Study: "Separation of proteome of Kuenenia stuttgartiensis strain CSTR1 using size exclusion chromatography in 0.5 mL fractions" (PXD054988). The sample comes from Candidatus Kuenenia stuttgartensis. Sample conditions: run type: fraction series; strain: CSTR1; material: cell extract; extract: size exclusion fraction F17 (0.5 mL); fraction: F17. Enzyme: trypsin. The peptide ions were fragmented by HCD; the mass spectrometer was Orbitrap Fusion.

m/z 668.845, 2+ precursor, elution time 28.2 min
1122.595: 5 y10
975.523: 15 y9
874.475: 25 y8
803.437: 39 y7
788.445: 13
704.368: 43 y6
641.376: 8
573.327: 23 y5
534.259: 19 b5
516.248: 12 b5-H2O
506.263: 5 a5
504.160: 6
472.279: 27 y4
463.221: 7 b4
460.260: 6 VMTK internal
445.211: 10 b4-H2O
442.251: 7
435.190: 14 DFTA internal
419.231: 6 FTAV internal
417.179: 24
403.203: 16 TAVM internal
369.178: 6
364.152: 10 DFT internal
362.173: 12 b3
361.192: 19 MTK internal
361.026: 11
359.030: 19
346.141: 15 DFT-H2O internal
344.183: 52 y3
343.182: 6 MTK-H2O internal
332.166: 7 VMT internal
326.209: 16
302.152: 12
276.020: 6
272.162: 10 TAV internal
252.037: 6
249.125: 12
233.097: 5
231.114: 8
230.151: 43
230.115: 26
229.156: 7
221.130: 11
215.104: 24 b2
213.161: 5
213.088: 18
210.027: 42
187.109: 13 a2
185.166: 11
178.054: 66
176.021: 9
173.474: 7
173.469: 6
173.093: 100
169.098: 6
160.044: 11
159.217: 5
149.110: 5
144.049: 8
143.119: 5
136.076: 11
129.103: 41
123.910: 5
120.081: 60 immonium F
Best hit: VDFTAVMTKPDI
Confidence: 99%
Modified residues: none; Chemical formula: C60H97N13O19S; Calculated mass: 1335.6744 Da; Share of listed intensity explained: 45%; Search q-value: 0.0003; Organism: Kuenenia stuttgartiensis; Observed mass: 1335.675 Da; Stretches of unproven order: V1-D2, P10-I12